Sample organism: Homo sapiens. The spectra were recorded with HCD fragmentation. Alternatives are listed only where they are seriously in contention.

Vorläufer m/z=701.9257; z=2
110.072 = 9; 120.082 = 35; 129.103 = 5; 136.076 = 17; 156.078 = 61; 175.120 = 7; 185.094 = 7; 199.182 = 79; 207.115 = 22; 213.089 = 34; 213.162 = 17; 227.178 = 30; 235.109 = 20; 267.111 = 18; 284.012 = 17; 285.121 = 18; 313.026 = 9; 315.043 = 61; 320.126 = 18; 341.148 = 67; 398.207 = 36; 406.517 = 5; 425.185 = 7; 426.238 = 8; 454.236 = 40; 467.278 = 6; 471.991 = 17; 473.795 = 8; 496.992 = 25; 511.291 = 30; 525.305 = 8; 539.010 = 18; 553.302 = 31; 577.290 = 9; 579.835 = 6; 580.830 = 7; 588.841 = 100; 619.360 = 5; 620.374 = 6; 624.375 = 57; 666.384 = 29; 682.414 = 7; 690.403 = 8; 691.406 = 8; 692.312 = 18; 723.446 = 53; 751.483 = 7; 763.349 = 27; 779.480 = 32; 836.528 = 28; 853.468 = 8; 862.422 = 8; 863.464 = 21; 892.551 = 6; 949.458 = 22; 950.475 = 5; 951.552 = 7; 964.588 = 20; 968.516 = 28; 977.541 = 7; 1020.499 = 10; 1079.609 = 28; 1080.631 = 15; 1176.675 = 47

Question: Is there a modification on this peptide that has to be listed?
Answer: No modification to report.

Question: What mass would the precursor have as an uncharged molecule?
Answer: 1401.837 Da, obtained as 2 × (m/z − 1.00728).

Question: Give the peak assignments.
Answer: 156.08 [y1]; 285.12 [y2]; 398.21 [y3]; 511.29 [y4]; 624.38 [y5]; 723.45 [y6]; 836.53 [y7]; 964.59 [y8]; 1079.61 [y9]; 1176.68 [y10]; 588.84 [y10 2+]; 227.18 [b2]; 779.48 [b7]; 892.55 [b8]; 267.11 [y2-H2O]; 473.80 [y8-H2O 2+]; 579.84 [y10-H2O 2+]; 199.18 [a2]; 185.09 [internal PD-CO]; 213.09 [internal PD]; 213.16 [internal LV]; 341.15 [internal PDQ]; 454.24 [internal LPDQ]; 553.30 [internal PDQLV]; 666.38 [internal PDQLVL]; 110.07 [imm H]

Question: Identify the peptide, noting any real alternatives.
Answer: LLPDQLVLLLEH
Assignment confidence: 99%